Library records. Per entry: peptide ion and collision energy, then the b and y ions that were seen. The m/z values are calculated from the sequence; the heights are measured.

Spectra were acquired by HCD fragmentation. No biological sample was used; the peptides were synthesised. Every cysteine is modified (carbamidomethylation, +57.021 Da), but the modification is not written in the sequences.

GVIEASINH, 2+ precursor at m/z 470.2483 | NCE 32
1. 156.077,500 (y1)
2. 157.097,280 (b2)
3. 235.622,10 (y4(2+))
4. 270.120,760 (y2)
5. 270.181,190 (b3)
6. 383.204,220 (y3)
7. 392.203,60 (y7(2+))
8. 399.224,30 (b4)
9. 470.236,400 (y4)
10. 541.273,1000 (y5)
11. 670.315,850 (y6)
12. 783.400,340 (y7)

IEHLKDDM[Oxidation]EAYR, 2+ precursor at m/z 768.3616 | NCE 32
1. 175.119,93 (y1)
2. 243.134,40 (b2)
3. 338.182,40 (y2)
4. 380.193,1000 (b3)
5. 409.219,80 (y3)
6. 493.277,280 (b4)
7. 522.227,40 (y8(2+))
8. 578.769,93 (y9(2+))
9. 647.298,907 (y10(2+))
10. 685.297,133 (y5)
11. 711.820,187 (y11(2+))
12. 800.324,133 (y6)
13. 915.351,293 (y7)
14. 1043.446,653 (y8)
15. 1127.504,53 (b9)
16. 1156.530,267 (y9)
17. 1293.589,53 (y10)

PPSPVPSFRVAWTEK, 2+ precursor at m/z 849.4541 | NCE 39
1. 147.113,330 (y1)
2. 195.113,350 (b2)
3. 276.155,60 (y2)
4. 282.145,320 (b3)
5. 377.203,90 (y3)
6. 379.198,80 (b4)
7. 478.266,110 (b5)
8. 563.282,90 (y4)
9. 610.825,250 (y10(2+))
10. 634.320,60 (y5)
11. 733.388,50 (y6)
12. 800.928,60 (y14(2+))
13. 965.520,50 (b9)
14. 1123.589,90 (y9)
15. 1220.642,1000 (y10)
16. 1319.711,90 (y11)
17. 1416.763,340 (y12)
18. 1503.795,200 (y13)
19. 1600.848,170 (y14)

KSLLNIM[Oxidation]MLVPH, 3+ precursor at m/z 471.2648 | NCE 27
1. 156.077,220 (y1)
2. 216.134,10 (b2)
3. 233.145,20 (y4(2+))
4. 253.130,1000 (y2)
5. 278.676,30 (b5(2+))
6. 298.665,40 (y5(2+))
7. 329.218,50 (b3)
8. 335.218,70 (b6(2+))
9. 352.198,250 (y3)
10. 372.183,210 (y6(2+))
11. 408.736,180 (b7(2+))
12. 428.725,130 (y7(2+))
13. 442.302,100 (b4)
14. 465.282,210 (y4)
15. 474.256,10 (b8(2+))
16. 556.345,410 (b5)
17. 596.323,450 (y5)
18. 669.429,510 (b6)
19. 743.358,180 (y6)
20. 816.465,130 (b7)
21. 856.442,10 (y7)
22. 947.505,70 (b8)

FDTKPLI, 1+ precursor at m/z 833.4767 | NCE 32
1. 245.186,120 (y2)
2. 263.103,600 (b2)
3. 342.239,1000 (y3)
4. 364.150,390 (b3)
5. 470.334,180 (y4)
6. 492.245,140 (b4)
7. 571.381,260 (y5)
8. 589.298,240 (b5)
9. 702.382,210 (b6)

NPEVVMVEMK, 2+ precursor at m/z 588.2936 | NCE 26
1. 147.113,110 (y1)
2. 212.103,290 (b2)
3. 278.153,250 (y2)
4. 341.146,290 (b3)
5. 368.690,30 (y6(2+))
6. 407.196,140 (y3)
7. 440.214,180 (b4)
8. 506.264,170 (y4)
9. 531.272,1000 (y9(2+))
10. 539.282,90 (b5)
11. 637.305,580 (y5)
12. 670.323,40 (b6)
13. 736.373,790 (y6)
14. 769.391,30 (b7)
15. 835.442,570 (y7)
16. 898.434,40 (b8)
17. 964.484,280 (y8)
18. 1061.537,30 (y9)

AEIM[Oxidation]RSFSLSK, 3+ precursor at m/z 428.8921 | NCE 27
1. 147.113,100 (y1)
2. 201.087,260 (b2)
3. 234.145,170 (y2)
4. 314.171,10 (b3)
5. 347.229,30 (y3)
6. 412.735,60 (y7(2+))
7. 434.261,80 (y4)
8. 486.253,240 (y8(2+))
9. 542.795,1000 (y9(2+))
10. 581.329,20 (y5)
11. 607.316,340 (y10(2+))
12. 668.361,20 (y6)
13. 824.462,10 (y7)